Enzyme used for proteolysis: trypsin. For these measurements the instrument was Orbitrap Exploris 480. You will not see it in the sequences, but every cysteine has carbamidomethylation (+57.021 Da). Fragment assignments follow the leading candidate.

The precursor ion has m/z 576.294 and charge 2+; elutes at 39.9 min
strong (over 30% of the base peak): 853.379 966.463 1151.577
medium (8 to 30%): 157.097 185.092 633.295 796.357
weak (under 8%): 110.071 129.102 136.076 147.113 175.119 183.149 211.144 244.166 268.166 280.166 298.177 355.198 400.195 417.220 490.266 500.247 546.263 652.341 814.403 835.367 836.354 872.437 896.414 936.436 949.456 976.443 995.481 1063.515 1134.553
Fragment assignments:
mz,ion
175.119,y1
652.341,y5
896.414,y7
995.481,y8
500.247,b4
814.403,b7
1151.577,p
136.076,imm Y
Best hit: RVEDNLSYR [probable]
Modifications: none
Monoisotopic mass: 1150.5731 Da
Explained intensity: 16%
Bond coverage: 5 of 8
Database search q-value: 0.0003
Order taken from the database: E3-D4, N5-S7
Further peaks fit a co-eluting peptide: SPIGYSENQR/2 at m/z 575.78, with b2 185.092, b3 298.177, b4 355.198, y3 417.220, y4 546.263, y5 633.295, y6 796.357, y7 853.379, y8 966.463, b9 976.443, y9 1063.515